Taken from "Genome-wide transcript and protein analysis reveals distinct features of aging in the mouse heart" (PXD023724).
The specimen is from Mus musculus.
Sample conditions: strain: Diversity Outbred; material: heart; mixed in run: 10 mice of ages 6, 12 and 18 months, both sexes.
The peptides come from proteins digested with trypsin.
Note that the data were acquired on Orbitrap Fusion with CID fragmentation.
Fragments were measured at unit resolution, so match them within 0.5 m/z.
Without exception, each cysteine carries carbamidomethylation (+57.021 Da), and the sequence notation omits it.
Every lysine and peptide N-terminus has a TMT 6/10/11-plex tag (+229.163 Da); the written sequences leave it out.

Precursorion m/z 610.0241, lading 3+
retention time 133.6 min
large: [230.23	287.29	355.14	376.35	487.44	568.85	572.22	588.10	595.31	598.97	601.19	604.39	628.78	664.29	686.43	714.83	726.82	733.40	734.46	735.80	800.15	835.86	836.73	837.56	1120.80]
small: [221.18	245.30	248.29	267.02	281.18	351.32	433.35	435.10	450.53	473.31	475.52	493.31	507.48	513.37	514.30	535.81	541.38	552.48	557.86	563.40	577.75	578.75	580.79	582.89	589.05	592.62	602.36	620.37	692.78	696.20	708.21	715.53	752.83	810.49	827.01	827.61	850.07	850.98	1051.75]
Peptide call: none found
Observed mass: 1827.050 Da